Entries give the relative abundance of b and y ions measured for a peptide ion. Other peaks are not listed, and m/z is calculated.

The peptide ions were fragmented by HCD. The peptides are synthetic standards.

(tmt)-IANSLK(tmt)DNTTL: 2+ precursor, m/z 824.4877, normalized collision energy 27
343.254,"0.330" (b1)
414.291,"0.170" (b2)
528.334,"0.090" (b3)
543.358,"0.190" (b6++)
600.871,"1.000" (b7++)
615.366,"0.060" (b4)
657.893,"0.170" (b8++)
708.417,"0.460" (b9++)
728.450,"0.070" (b5)
758.940,"0.480" (b10++)
920.525,"0.080" (y6)
1033.609,"0.050" (y7)
1120.641,"0.050" (y8)
1234.684,"0.090" (y9)
1305.721,"0.170" (y10)

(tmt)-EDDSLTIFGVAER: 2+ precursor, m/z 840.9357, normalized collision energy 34
175.119,"0.780" (y1)
304.162,"0.100" (y2)
359.213,"0.240" (b1)
375.199,"0.140" (y3)
474.240,"0.450" (b2)
531.289,"0.160" (y5)
589.267,"1.000" (b3)
676.299,"0.210" (b4)
678.357,"0.140" (y6)
789.383,"0.170" (b5)
791.441,"0.160" (y7)
890.430,"0.420" (b6)
892.489,"0.130" (y8)
1003.515,"0.220" (b7)
1005.573,"0.090" (y9)
1092.605,"0.690" (y10)
1150.583,"0.120" (b8)
1207.604,"0.450" (b9)
1306.673,"0.160" (b10)
1322.659,"0.190" (y12)

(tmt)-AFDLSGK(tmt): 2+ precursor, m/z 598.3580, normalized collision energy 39
301.207,"0.530" (b1)
376.276,"0.160" (y1)
433.297,"0.280" (y2)
448.276,"0.180" (b2)
520.329,"0.380" (y3)
563.303,"1.000" (b3)
633.413,"0.590" (y4)
676.387,"0.170" (b4)
748.440,"0.160" (y5)
763.419,"0.110" (b5)
820.440,"0.040" (b6)
895.509,"0.190" (y6)

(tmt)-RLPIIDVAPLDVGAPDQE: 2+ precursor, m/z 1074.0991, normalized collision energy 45
148.060,"0.054" (y1)
276.119,"0.179" (y2)
386.271,"0.803" (b1)
391.146,"0.089" (y3)
488.199,"0.268" (y4)
499.355,"0.143" (b2)
559.236,"0.018" (y5)
596.408,"0.036" (b3)
602.884,"0.036" (b9++)
709.492,"0.125" (b4)
716.940,"0.125" (b11++)
822.576,"0.089" (b5)
937.603,"1.000" (b6)
1036.672,"0.107" (b7)
1107.709,"0.125" (b8)
1432.873,"0.089" (b11)